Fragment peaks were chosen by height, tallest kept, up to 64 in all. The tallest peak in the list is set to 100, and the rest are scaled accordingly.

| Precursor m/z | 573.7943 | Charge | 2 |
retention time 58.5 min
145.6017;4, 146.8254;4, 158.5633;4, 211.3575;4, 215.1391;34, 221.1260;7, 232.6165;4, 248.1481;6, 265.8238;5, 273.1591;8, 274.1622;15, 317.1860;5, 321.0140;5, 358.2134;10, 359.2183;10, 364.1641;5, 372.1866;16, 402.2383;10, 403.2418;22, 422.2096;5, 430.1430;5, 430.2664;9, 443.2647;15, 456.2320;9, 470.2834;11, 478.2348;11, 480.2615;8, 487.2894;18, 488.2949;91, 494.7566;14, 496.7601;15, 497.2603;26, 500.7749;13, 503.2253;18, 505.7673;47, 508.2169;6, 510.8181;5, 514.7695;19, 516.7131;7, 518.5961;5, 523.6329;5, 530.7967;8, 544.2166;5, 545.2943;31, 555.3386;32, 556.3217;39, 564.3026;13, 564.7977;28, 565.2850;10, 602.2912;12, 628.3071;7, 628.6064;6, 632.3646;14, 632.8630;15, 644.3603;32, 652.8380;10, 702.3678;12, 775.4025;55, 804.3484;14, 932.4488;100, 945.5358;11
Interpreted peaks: 215.1391 [y2], 430.2664 [y4], 545.2943 [y5], 644.3603 [y6], 775.4025 [y7], 494.7566 [y9²⁺], 372.1866 [b4], 503.2253 [b5], 602.2912 [b6], 804.3484 [b8], 932.4488 [b9], 564.7977 [prec-H2O²⁺], 565.2850 [prec-NH3²⁺]
Rank 1: SANVMVDSKPV (prob. 0.99)
Formula: C48H83N13O17S
Precursor mass error: -0.9 ppm
Backbone bonds with an ion: 7 of 10
Observed mass: 1145.574 Da
Order taken from the database: S1-A2, N3-V4, P10-V11

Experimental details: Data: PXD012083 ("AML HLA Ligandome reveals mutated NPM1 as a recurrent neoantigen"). The biological material was derived from Homo sapiens. Sample details: material: peripheral blood mononuclear cells; clinical group: acute myeloid leukemia; extract: HLA-bound peptides (immunoprecipitation). The experiment did not involve protease digestion of the sample. Fragmentation = CID.